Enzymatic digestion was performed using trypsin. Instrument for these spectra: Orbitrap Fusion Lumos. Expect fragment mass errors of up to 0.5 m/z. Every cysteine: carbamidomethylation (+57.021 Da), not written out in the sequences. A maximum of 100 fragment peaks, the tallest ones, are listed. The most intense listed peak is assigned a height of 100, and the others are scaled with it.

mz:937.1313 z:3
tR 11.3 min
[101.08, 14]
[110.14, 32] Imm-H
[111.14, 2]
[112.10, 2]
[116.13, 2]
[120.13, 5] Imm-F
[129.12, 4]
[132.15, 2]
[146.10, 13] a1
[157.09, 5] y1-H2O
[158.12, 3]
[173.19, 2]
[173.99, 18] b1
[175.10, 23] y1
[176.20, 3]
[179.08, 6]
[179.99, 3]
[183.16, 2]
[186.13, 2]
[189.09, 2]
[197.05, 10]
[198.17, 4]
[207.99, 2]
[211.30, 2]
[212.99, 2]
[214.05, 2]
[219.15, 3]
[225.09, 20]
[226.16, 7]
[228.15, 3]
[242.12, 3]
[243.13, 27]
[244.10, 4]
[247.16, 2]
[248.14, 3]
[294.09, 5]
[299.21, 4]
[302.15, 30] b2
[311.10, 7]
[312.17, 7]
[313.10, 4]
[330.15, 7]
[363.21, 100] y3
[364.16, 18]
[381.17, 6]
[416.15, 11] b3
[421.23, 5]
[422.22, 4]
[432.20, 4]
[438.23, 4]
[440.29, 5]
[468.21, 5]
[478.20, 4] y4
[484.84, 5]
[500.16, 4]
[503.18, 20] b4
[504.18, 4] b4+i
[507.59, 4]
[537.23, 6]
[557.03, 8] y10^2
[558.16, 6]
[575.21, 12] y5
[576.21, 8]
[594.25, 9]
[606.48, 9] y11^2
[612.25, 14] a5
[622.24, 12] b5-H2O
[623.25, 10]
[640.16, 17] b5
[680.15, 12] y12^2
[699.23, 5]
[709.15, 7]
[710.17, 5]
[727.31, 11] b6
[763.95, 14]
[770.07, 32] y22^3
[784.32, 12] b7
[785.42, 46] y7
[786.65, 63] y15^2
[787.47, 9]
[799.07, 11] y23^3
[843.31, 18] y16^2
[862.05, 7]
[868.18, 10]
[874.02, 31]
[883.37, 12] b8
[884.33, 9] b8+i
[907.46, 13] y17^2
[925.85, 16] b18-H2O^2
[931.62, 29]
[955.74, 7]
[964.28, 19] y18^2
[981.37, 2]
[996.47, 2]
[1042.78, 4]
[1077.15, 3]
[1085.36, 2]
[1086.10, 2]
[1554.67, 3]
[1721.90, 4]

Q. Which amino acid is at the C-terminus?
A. Arginine, symbol R.

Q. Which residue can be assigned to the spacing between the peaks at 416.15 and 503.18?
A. The match is serine (S): gap 87.03, residue mass 87.03.

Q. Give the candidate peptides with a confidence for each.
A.
#1 (+42.01)-MQNSHSGVNQLGGVFVNGRPLPDSTR - high, 99%

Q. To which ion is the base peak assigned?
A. The m/z 363.21 peak is y3, meaning the last 3 residues (STR), charge 1+.

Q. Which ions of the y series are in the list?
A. y1, y3, y4, y5, y7, y10, y11, y12, y15, y16, y17, y18, y22 and y23.

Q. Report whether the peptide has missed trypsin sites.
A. None were missed.

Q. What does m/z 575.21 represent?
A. The peak at m/z 575.21 is assigned to y5, which represents the last 5 residues (PDSTR), charge 1+.